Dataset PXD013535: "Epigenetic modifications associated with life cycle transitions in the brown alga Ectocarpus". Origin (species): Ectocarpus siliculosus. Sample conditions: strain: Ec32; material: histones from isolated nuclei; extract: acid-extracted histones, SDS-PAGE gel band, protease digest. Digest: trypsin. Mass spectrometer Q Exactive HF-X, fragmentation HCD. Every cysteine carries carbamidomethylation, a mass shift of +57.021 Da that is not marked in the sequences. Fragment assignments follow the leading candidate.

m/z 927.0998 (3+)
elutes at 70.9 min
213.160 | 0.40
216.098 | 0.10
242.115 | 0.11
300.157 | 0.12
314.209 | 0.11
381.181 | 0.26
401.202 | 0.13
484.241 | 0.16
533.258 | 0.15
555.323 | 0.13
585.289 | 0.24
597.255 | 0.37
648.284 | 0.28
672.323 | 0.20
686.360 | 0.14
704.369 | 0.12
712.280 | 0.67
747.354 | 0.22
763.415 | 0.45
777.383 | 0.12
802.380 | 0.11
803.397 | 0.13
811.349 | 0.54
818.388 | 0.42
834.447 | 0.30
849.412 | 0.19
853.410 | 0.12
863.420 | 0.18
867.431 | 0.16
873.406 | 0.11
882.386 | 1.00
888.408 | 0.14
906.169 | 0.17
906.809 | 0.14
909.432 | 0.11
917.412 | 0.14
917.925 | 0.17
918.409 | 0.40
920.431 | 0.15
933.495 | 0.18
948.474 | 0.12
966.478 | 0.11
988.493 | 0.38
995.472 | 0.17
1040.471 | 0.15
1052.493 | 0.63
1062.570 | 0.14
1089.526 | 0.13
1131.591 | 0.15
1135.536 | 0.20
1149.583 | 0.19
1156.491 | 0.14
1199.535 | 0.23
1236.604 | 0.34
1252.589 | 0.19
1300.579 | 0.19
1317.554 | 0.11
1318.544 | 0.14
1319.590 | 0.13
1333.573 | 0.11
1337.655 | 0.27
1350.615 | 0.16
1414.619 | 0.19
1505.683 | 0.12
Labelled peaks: 381.181 y3 +SM[Oxidation]K, 597.255 y5 +SE, 712.280 y6 +D, 811.349 y7 +V, 882.386 y8 +A, 995.472 y9 +L, 1052.493 y10 +G, 1199.535 y11 +M[Oxidation], 1300.579 y12 +T, 1414.619 y13 +N, 213.160 b2 +VI, 314.209 b3 +T, 704.369 b7, 867.431 b8 +Y, 1252.589 b12, 533.258 y5-CH4SO, 648.284 y6-CH4SO, 747.354 y7-CH4SO, 818.388 y8-CH4SO, 988.493 y10-CH4SO, 1135.536 y11-CH4SO, 1350.615 y13-CH4SO, 686.360 b7-H2O, 849.412 b8-H2O, 216.098 int NT
Hits:
#1 VITGTTMYVDNGLNTM[Oxidation]GLAVDSESM[Oxidation]K [confident]
Modified residues: oxidation on M16 and oxidation on M25
Calculated monoisotopic mass: 2778.2762 Da
Cleavages seen: 15 of 25
Species: Ectocarpus siliculosus
Order taken from the database: V1-I2, G4-M7, V9-G12, S22-E23, S24-K26